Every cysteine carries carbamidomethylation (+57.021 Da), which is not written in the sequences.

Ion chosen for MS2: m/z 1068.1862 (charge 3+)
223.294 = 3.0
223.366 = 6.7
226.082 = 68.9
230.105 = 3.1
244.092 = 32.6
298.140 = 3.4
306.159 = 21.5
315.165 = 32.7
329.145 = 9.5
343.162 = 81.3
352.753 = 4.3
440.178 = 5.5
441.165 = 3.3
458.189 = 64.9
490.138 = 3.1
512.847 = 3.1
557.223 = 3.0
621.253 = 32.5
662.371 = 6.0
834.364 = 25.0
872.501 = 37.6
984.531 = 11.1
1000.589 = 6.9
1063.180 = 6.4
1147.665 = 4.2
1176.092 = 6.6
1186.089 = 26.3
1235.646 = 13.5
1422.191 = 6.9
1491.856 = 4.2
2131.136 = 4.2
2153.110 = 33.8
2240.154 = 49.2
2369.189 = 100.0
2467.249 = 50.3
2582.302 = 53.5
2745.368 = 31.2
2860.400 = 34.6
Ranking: {"(ac)-SNVDYNVESGQGYQEGASKFKPIKVEMR": "fairly confident, 90%"}
Molecular formula: C139H216N38O47S
Calculated mass: 3201.5401 Da
Matched intensity: 85%
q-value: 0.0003
Source protein: Uncharacterized protein (NVIE_015710, A0A060HKQ8)
Location: 2-29
Species: Nitrososphaera viennensis
Order not shown by the fragments: S1-N2, N6-V7, G10-Q11, G12-K19, P22-I23, K24-E26, M27-R28
Marked peaks: y2+ 306.159 | y5+ 662.371 | y7+ 872.501 | y8+ 1000.589 | y9+ 1147.665 | y17++ 984.531 | y19+ 2153.110 | y20+ 2240.154 | y21+ 2369.189 | y23+ 2582.302 | y24+ 2745.368 | y25+ 2860.400 | b2+ 244.092 | b3+ 343.162 | b4+ 458.189 | b5+ 621.253 | b7+ 834.364 | y21-H2O++ 1176.092 | y25-NH3++ 1422.191 | b2-H2O+ 226.082 | b4-H2O+ 440.178 | b4-NH3+ 441.165 | a3+ 315.165 | int NVD 329.145

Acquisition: The sample analysed here came from Nitrososphaera viennensis EN76. Experimental condition: strain: EN76; material: cells; treatment: copper limitation (TETA chelator); time: 13 days; extract: TRIzol protein extract. Cleaved with trypsin. The peptides were measured on Q Exactive Plus. These are deconvoluted peaks, so an ion of higher charge, the precursor included, can appear at its 1+ m/z.